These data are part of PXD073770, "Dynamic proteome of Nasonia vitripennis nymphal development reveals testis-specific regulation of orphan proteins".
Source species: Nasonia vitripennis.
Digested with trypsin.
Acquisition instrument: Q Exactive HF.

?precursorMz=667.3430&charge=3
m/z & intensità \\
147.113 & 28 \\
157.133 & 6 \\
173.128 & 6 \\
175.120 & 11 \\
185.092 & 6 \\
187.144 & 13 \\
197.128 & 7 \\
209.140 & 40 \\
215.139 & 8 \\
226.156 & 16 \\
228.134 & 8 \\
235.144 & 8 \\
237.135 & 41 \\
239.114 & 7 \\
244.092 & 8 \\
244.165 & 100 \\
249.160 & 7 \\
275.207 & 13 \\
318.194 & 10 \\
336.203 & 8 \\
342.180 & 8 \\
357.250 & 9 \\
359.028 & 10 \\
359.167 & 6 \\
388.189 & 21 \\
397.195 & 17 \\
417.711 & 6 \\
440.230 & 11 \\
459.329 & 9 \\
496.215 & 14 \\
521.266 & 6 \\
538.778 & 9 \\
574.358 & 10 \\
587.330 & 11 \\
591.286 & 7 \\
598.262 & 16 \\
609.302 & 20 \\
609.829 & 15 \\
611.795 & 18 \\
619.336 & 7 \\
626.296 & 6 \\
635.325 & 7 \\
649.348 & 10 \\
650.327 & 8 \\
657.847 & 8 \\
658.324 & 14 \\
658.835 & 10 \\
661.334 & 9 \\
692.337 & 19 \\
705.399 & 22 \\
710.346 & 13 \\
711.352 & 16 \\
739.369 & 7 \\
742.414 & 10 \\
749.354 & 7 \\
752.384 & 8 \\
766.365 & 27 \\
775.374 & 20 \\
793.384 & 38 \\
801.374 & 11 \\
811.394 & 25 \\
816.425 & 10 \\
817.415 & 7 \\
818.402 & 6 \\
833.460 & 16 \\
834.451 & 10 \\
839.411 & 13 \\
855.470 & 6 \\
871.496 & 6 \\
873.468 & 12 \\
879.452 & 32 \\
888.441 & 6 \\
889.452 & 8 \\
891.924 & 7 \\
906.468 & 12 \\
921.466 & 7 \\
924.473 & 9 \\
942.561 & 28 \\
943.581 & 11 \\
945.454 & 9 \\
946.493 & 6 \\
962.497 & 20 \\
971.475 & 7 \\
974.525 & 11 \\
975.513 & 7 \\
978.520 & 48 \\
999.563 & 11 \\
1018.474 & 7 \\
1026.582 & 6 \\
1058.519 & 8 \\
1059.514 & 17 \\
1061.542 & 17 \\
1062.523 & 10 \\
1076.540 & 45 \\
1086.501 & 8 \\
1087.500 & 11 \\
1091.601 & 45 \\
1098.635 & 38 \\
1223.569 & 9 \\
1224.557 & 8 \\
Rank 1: HTQELTTINEQMDALKK, probability 0.99
Matched intensity: 28%; Backbone bonds with an ion: 13 of 16; Measured neutral mass: 1999.007 Da; Stretches of unproven order: H1-T2, Q3-E4, A14-L15
Ion assignments:
147.113  y(1)
275.207  y(2)
459.329  y(4)
574.358  y(5)
705.399  y(6)
833.460  y(7)
962.497  y(8)
1076.540  y(9)
538.778  y(9)++
239.114  b(2)
496.215  b(4)
609.302  b(5)
710.346  b(6)
811.394  b(7)
924.473  b(8)
816.425  y(7)-NH3
1058.519  y(9)-H2O
1059.514  y(9)-NH3
591.286  b(5)-H2O
692.337  b(6)-H2O
793.384  b(7)-H2O
397.195  b(7)-H2O++
906.468  b(8)-H2O
661.334  precursor-H2O+++
Probably co-isolated: HVVQNGMIVIPK, charge 2, m/z 667.88; its peaks: b(2) 237.135, y(2) 244.165, b(3) 336.203, y(3) 357.250, b(6) 635.325, b(7) 766.365, b(8) 879.452, b(9) 978.520, y(9) 999.563, b(10) 1091.601, y(10) 1098.635